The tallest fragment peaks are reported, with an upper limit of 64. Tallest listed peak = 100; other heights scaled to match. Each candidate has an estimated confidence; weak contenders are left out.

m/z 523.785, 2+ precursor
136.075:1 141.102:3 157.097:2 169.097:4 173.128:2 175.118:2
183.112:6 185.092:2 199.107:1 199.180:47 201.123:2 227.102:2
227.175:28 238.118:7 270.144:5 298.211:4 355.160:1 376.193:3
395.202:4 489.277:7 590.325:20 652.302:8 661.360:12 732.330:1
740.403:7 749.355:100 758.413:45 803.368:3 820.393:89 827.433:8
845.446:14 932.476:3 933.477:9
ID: LIAPEQGYR
Match probability: 98%
Other candidates: -
Mods: none; Calculated mass: 1045.5556 Da; Explained intensity: 68%; Bonds covered: 6 of 8; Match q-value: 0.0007; Termini: one end was not made by the enzyme
Explained peaks: {"175.118": "y1", "395.202": "y3", "652.302": "y5", "749.355": "y6", "820.393": "y7", "933.477": "y8", "227.175": "b2", "298.211": "b3", "732.330": "y6-17", "803.368": "y7-17", "199.180": "a2", "141.102": "AP-28 internal", "169.097": "AP internal", "199.107": "PE-28 internal", "227.102": "PE internal", "355.160": "PEQ internal", "136.075": "imm(Y)"}
Probable second peptide in the scan: LSSPATLNSR (2+), giving b2 201.123, y3 376.193, y4 489.277, y5 590.325, y6 661.360, y7 758.413, y8 845.446, y9 932.476

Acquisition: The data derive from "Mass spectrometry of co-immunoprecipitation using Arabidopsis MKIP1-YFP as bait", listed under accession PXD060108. The specimen is from Arabidopsis thaliana. Conditions of this sample: strain: Col-0; extract: anti-YFP co-immunoprecipitate. The protease used was trypsin. Data were collected on Q Exactive. Fragment m/z values are singly charged equivalents where a charge could be assigned, and as recorded otherwise.